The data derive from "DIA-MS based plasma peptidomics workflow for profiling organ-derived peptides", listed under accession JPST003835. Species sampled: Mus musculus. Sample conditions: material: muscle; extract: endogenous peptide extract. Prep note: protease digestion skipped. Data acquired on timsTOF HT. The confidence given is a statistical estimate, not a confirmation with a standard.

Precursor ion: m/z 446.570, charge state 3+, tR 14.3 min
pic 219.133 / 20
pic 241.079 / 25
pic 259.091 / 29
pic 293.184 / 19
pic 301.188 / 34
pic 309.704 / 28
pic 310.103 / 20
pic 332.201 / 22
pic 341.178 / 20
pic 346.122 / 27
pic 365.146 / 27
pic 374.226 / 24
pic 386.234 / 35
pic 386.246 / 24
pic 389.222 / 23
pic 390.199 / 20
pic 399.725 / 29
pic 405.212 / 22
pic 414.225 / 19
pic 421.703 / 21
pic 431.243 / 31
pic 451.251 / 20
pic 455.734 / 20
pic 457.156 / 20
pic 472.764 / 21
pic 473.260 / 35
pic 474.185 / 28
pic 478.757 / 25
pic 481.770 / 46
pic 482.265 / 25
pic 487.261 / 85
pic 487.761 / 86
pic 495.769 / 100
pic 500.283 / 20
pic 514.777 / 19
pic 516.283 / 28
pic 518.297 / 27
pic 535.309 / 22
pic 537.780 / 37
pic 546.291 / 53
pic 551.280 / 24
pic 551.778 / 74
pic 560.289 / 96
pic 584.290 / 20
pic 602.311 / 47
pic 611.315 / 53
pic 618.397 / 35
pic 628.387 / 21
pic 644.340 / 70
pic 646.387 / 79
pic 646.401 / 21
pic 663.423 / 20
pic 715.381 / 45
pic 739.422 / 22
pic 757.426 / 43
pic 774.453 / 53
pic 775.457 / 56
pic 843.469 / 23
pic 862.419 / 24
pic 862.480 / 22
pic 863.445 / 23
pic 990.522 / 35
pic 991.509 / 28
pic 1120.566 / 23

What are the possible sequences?
KEKFLQSEETV - 99%

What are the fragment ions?
y2 219.133, internal SEE 346.122, b3 386.234, internal EKF 405.212, b7^2+ 431.243, b8-17^2+ 487.261, b8-17^2+ M+1 487.761, b8^2+ 495.769, b4-17 516.283, internal EKFL 518.297, b9-18^2+ 551.280, b9-17^2+ 551.778, b9^2+ 560.289, a5 618.397, b5-18 628.387, b5 646.387, b6-17 757.426, b6 774.453, b7-18 843.469, b8 990.522

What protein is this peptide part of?
Seminal vesicle secretory protein 4 (Svs4, P18419), residues 25 to 35.

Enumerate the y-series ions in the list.
y2.

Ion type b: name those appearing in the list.
b3, b5, b6, b7, b8 and b9.